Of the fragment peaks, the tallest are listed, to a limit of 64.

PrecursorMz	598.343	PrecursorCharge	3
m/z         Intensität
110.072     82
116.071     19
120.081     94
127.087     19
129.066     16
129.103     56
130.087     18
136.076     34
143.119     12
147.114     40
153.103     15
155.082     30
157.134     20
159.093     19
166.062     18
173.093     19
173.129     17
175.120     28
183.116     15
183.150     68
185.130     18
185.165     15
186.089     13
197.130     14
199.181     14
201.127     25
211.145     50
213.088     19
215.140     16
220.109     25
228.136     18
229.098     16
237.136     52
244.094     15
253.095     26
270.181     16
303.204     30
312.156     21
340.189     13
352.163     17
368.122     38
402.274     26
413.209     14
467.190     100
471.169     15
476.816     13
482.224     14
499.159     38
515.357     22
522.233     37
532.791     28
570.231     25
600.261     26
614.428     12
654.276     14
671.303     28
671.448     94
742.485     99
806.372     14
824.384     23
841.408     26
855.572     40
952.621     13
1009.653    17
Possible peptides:
1) IANNEELGPLAGVLVGVK - 0.99
Formula: C80H137N21O25
Identified fragments: 129.103 y_1-H2O | 130.087 y_1-NH3 | 147.114 y_1 | 157.134 a_2 | 185.130 b_2 | 228.136 AGV internal | 270.181 GVL internal | 303.204 y_3 | 402.274 y_4 | 476.816 y_10^2+ | 515.357 y_5 | 614.428 y_6 | 654.276 b_6-NH3 | 671.303 b_6 | 671.448 y_7 | 742.485 y_8 | 824.384 b_8-NH3 | 841.408 b_8 | 855.572 y_9 | 952.621 y_10 | 1009.653 y_11

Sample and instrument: Peptides were generated by digestion with trypsin. The method of fragmentation was HCD.